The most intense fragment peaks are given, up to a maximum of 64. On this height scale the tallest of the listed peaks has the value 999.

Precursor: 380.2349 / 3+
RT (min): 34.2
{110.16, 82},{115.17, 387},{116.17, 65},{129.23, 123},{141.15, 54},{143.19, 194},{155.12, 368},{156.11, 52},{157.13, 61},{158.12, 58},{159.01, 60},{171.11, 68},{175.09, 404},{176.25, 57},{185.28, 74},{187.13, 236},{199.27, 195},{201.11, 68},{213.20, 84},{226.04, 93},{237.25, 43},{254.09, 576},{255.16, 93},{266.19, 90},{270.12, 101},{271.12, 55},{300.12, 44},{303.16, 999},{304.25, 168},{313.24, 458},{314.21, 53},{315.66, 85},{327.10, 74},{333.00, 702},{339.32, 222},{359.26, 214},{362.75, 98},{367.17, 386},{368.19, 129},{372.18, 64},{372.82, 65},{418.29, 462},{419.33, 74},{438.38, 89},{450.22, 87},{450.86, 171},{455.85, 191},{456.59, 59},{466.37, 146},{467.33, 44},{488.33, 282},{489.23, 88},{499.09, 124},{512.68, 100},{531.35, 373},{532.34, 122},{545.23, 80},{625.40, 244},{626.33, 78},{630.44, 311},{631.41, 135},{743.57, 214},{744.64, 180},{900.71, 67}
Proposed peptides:
- AAPGVLVIDKR 0.99
Mods: none
Share of listed intensity explained: 44%
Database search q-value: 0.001
Ions assigned:
m/z 115.17: a_2
m/z 143.19: b_2
m/z 157.13: y_1-H2O
m/z 175.09: y_1
m/z 266.19: y_4++
m/z 303.16: y_2
m/z 315.66: y_5++
m/z 333.00: y_9+++
m/z 372.18: y_6++
m/z 418.29: y_3
m/z 419.33: y_3 13C
m/z 450.22: y_8++
m/z 499.09: y_9++
m/z 531.35: y_4
m/z 532.34: y_4 13C
m/z 630.44: y_5
m/z 631.41: y_5 13C
m/z 743.57: y_6

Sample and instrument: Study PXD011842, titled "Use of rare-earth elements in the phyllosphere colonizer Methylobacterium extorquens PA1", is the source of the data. Species of origin: Methylorubrum extorquens PA1. Experimental condition: strain: PA1; material: bacterial cells. Protease used: trypsin. For these measurements the instrument was Orbitrap Fusion and fragmentation was done by HCD. Fragments were measured at unit resolution, so match them within 0.5 m/z.